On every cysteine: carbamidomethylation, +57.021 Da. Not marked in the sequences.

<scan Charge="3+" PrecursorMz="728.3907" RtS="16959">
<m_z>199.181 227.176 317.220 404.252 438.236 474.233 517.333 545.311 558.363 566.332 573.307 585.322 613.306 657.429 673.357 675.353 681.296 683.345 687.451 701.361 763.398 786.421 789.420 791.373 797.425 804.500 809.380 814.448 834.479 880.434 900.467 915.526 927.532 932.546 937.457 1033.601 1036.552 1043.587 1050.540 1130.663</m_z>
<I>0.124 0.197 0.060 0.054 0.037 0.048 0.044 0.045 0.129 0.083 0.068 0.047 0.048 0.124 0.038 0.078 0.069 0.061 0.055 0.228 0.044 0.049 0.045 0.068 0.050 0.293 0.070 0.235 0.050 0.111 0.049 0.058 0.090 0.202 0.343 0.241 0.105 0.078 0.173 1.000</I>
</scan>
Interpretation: AN(-nh3)GVIFSHAGIPSDFAVLGLSK
Posterior probability: 0.35
Neutral mass: 2182.150 Da
Ion assignments:
  404.252 y4
  438.236 b5
  517.333 y5
  880.434 b9
  937.457 b10
  1050.540 b11

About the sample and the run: The study's record names Homo sapiens and Toxoplasma gondii RH. Recorded for this sample: strain: RH AP2XII-1 mAID / AP2XI-2 mAID; material: infected human foreskin fibroblast cells; genotype: AP2XII-1 and AP2XI-2 conditional double knockdown (auxin-inducible degron); treatment: indole-3-acetic acid (AP2 depletion); time: 48 h; medium: DMEM with 10% fetal bovine serum. The protease here was trypsin. Data acquired on Q Exactive HF.